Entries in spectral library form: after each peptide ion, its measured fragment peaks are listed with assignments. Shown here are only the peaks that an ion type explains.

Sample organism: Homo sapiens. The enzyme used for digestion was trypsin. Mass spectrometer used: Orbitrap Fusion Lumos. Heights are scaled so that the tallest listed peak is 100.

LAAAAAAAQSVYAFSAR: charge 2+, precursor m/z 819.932
143.0813	7% internal-AA
157.1331	11% a2
175.1185	12% y1
185.1280	25% b2
214.1180	30% internal-AAA
256.1653	45% b3
285.1554	37% internal-AAAA
299.2073	12% a4
327.2021	28% b4
333.1878	13% y3
370.2443	18% a5
398.2397	32% b5
441.2815	8% a6
469.2769	30% b6
480.2552	13% y4
512.3171	4% a7
540.3142	17% b7
551.2955	16% y5
611.3508	6% b8
714.3573	26% y6
763.3981	10% y16++
813.4248	19% y7
900.4567	60% y8
1010.5055	5% y9-H2O
1011.4882	10% y9-NH3
1028.5144	68% y9
1082.5282	6% y10-NH3
1099.5508	100% y10
1153.5660	5% y11-NH3
1170.5872	98% y11
1224.6046	4% y12-NH3
1241.6250	81% y12
1312.6621	48% y13
1383.7017	13% y14
1454.7303	8% y15
Match probability: 99%

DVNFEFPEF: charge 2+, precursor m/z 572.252
120.0802	100% F immonium
166.0858	58% y1
187.1071	80% a2
215.0990	17% b2
227.1020	48% internal-PE
277.1168	25% y2-H2O
329.1445	24% b3
391.1602	31% internal-NFE
392.1821	57% y3
476.2072	16% b4
605.2538	24% b5
Match probability: 99%

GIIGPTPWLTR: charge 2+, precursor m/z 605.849
143.1171	30% a2
155.0809	5% internal-GP
171.1120	20% b2
175.1184	10% y1
199.1073	12% internal-PT
284.1964	6% b3
336.6951	14% y5++
341.2179	6% b4
378.2129	9% y6-H2O++
389.2508	5% y3
435.7450	9% y7++
464.2573	4% y8++
575.3324	5% y4
672.3828	49% y5
773.4330	8% y6
870.4819	55% y7
927.5043	100% y8
1040.5898	21% y9
Match probability: 99%

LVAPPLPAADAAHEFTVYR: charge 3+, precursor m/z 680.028
169.0968	19% internal-AP
175.1185	16% y1
183.1490	23% internal-PL-CO
185.1643	64% a2
195.1128	7% internal-PP
201.1232	8% internal-TV
211.1424	12% internal-PL
213.1591	47% b2
266.1495	12% internal-APP
284.1964	9% b3
308.1963	15% internal-PPL
355.1594	11% internal-PAAD
476.2353	7% y7++
538.2990	8% y4
585.6335	48% y16+++
685.3655	27% y5
724.3514	100% y13++
780.8989	12% y14++
814.4072	26% y6
829.4197	30% y15++
877.9440	58% y16++
951.4660	13% y7
952.4689	14% y7 13C
1022.5067	9% y8
1093.5365	11% y9
1208.5684	8% y10
1279.6097	9% y11
1447.6963	47% y13
1560.7719	9% y14
Match probability: 99%